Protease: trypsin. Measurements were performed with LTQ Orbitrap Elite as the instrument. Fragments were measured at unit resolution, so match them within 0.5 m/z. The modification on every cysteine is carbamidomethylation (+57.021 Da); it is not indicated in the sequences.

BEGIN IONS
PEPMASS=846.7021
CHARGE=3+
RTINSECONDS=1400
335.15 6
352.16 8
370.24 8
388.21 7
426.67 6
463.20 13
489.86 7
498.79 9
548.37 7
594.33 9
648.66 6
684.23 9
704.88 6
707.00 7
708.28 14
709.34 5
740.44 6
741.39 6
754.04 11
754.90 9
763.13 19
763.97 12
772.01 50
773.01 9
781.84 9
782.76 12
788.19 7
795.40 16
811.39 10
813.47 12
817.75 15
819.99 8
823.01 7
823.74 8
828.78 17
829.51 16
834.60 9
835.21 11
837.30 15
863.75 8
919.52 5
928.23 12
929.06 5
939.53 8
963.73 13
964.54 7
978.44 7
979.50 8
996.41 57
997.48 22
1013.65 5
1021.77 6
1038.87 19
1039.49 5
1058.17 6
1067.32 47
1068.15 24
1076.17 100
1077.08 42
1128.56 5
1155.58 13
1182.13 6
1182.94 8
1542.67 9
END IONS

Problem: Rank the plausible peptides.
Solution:
  ASTGAPGAAESLDNSNVGSGSNMQCR: near certain

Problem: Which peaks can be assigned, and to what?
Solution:
y21++ 1076.17
y9+ 996.41
b17++ 772.01
y21-H2O++ or y21-NH3++ 1067.32
y9+ isotope 997.48
b17-H2O++ or y14++ 763.13
b23++ 1038.87
y6+ or b10-H2O+ 795.40
y5+ 708.28
y18++ 963.73
y3+ 463.20
y17++ 928.23
b10+ 813.47
y4+ 594.33
b9+ 684.23
b17+ 1542.67
y9++ 498.79
b25++ 1182.94
y15++ 819.99
b5-H2O+ 370.24
y8+ 939.53
b5+ 388.21
y10++ 548.37
y9-H2O+ 978.44
y2+ 335.15
y7++ 426.67
y5+ isotope 709.34
b13+ 1128.56
b12+ 1013.65

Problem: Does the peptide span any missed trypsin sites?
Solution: No.